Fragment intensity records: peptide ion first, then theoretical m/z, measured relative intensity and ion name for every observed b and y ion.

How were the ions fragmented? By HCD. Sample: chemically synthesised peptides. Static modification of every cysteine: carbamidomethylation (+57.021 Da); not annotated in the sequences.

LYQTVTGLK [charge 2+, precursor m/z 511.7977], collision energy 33
• 147.113   0.370 y1
• 260.197   0.100 y2
• 277.155   0.190 b2
• 317.218   0.210 y3
• 405.213   0.070 b3
• 418.266   0.430 y4
• 455.256   0.080 y8 2+
• 517.334   0.170 y5
• 618.382   0.670 y6
• 746.441   1.000 y7
• 763.398   0.080 b7
• 909.504   0.550 y8

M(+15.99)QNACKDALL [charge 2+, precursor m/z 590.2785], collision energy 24
• 132.102   0.160 y1
• 245.186   0.320 y2
• 276.101   0.210 b2
• 316.223   0.010 y3
• 390.144   0.080 b3
• 432.671   0.150 b7 2+
• 461.181   0.160 b4
• 468.189   0.860 b8 2+
• 524.731   1.000 b9 2+
• 559.345   0.060 y5
• 621.212   0.180 b5
• 719.376   0.130 y6
• 749.307   0.040 b6
• 790.413   0.130 y7
• 864.334   0.070 b7
• 904.456   0.300 y8
• 935.371   0.920 b8
• 1032.514   0.020 y9
• 1048.455   0.240 b9

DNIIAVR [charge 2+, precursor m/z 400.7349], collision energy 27
• 175.119   0.150 y1
• 230.077   0.740 b2
• 274.187   0.080 y2
• 343.161   0.090 b3
• 345.224   0.800 y3
• 458.309   1.000 y4
• 571.393   0.400 y5

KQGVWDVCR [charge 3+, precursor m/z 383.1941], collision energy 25
• 168.078   0.020 y2 2+
• 175.119   0.150 y1
• 217.613   0.080 y3 2+
• 257.161   0.080 b2
• 300.169   0.060 b5 2+
• 314.182   0.050 b3
• 335.150   0.680 y2
• 357.682   0.030 b6 2+
• 368.166   0.030 y5 2+
• 413.251   0.400 b4
• 434.218   0.660 y3
• 549.245   1.000 y4
• 599.330   0.060 b5
• 714.357   0.310 b6
• 735.324   0.100 y5